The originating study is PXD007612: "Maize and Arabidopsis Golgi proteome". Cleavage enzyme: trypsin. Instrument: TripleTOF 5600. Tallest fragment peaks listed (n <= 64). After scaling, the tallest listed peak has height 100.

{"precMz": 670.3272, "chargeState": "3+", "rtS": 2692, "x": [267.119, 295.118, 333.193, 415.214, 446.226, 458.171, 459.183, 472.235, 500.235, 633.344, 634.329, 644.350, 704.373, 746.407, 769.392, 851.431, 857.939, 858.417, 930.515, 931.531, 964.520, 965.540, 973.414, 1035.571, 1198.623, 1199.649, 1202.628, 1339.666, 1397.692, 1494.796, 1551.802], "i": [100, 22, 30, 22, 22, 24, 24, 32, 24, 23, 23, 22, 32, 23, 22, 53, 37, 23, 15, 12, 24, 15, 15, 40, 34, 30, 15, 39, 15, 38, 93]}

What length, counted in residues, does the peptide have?
Peptide length = 19 residues.

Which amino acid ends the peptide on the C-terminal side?
Arginine, R.

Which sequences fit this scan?
M[Oxidation]FYGPGAAYALFAGKDASR (99%)

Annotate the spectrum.
ion	m/z
a2+	267.12
y16+	1551.80
y8+	851.43
y10+	1035.57
y15+	1494.80
y17++	857.94
y11+	1198.62
y7+	704.37
y3+	333.19
b3+	458.17
y9+	964.52
y6+	633.34
b2+	295.12
y14+	1397.69

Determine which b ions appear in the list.
b2 and b3.

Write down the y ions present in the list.
y3, y6, y7, y8, y9, y10, y11, y14, y15, y16 and y17.

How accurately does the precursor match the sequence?
By calculation the m/z is 670.3244, which means an error of +4.2 ppm.